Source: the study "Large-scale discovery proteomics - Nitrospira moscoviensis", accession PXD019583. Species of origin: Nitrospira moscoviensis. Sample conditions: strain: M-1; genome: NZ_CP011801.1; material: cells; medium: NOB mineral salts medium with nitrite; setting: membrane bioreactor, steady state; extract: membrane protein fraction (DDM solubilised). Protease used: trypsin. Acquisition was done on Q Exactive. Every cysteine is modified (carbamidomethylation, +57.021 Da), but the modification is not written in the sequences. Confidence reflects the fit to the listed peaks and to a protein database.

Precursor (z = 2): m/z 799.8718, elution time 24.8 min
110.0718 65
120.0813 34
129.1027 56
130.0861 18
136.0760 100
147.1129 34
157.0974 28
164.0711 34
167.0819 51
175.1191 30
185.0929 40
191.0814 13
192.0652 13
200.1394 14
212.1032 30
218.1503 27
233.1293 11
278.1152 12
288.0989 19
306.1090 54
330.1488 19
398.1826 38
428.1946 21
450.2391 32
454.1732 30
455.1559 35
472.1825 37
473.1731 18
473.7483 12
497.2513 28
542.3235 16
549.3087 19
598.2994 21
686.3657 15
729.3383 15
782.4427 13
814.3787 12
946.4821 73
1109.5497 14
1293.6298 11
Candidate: [Formyl]-YNPSYPYHVTMAK
Probability correct: 0.90
Elemental formula: C74H103N17O21S
Theoretical neutral mass: 1597.7235 Da
Share of listed intensity explained: 78%
Identified fragments: 136.0760 -> imm(Y) | 946.4821 -> y8 | 110.0718 -> imm(H) | 129.1027 -> y1-H2O | 306.1090 -> b2 | 167.0819 -> int(PS-H2O) | 185.0929 -> int(PS) | 398.1826 -> int(PYH) | 472.1825 -> b4-H2O | 164.0711 -> a1 | 147.1129 -> y1 | 450.2391 -> y4 | 212.1032 -> int(NP) | 497.2513 -> int(PYHV) | 157.0974 -> int(PS-CO) | 218.1503 -> y2 | 598.2994 -> int(PYHVT) | 288.0989 -> b2-H2O | 549.3087 -> y5 | 130.0861 -> y1-NH3 | 686.3657 -> y6 | 729.3383 -> int(PYHVTM) | 1109.5497 -> y9 | 200.1394 -> y2-H2O | 192.0652 -> b1 | 278.1152 -> a2 | 473.7483 -> y8^2+ | 1293.6298 -> y11